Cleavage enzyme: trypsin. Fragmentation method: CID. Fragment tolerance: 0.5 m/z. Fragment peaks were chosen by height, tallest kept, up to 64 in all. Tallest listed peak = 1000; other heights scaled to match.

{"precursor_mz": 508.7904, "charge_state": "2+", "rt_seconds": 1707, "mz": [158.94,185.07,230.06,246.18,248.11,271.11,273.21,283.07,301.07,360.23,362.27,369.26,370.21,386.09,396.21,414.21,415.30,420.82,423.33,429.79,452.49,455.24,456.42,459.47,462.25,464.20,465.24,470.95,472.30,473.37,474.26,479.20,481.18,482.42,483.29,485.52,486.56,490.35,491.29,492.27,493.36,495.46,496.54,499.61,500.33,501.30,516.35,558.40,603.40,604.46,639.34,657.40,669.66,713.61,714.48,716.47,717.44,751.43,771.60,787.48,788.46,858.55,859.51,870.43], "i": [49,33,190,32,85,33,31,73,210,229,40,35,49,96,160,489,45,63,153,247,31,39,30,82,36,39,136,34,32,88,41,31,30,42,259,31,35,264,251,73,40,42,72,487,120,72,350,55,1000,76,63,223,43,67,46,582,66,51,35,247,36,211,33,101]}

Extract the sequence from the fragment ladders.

Precursor (2+) at m/z 508.7904: neutral mass 1015.566 Da.

y series (read from the C-terminus; start 19.018, water plus a proton):
y2 246.18: +227.16 = a gap (could be A + R, or K/Q + V, or L/I + N, in either order)
y3 360.23: +114.05 = N
y4 459.47: +99.24 = V
y5 516.35: +56.88 = G
y6 603.40: +87.05 = S
y7 716.47: +113.07 = L/I
y8 787.48: +71.01 = A
y9 858.55: +71.07 = A
End of the y ladder to MH+: 158.02 = a gap (could be A + S, or G + T, in either order)

b series | from N-terminus | start H+ (1.007):
b 230.06: +229.05 = a gap (could be D + N, or K/Q + T, in either order)
b 301.07: +71.01 = A
b 414.21: +113.14 = L/I
b 501.30: +87.09 = S
b 558.40: +57.10 = G
b 657.40: +99.00 = V
b 870.43: +213.03 = a gap (could be G + R, or N + V, in either order)
The gap from the last b ion to the whole peptide (MH+, less water) is 128.13, which corresponds to K/Q

b 870.43 plus y 246.18 differs from the neutral mass plus two protons by 99.03 = V

Sequence with mass gaps: <gap 158.02>AALSGVNV(K/Q). L = Leu or Ile.

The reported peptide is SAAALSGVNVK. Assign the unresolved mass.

SA accounts for the 158.02 gap (calc. 158.069).
Its calculated mass is 1015.566 Da, and the precursor gives 1015.566.

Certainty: high
Identified fragments: y6 (603.40) | y7 (716.47) | b5 (414.21) | parent-18^2+ (499.61) | y5 (516.35) | b6-18 (483.29) | y8 (787.48) | y9^2+ (429.79) | y3 (360.23) | b8 (657.40) | y9 (858.55) | b4 (301.07) | b3 (230.06) | b5-18 (396.21) | y10^2+ (465.24) | b10 (870.43) | y4 (459.47) | y6 isotope (604.46) | b4-18 (283.07) | b6 (501.30) | y7 isotope (717.44) | b8-18 (639.34) | b7 (558.40) | b5 isotope (415.30) | y8 isotope (788.46) | y9 isotope (859.51) | y2 (246.18) | a4 (273.21)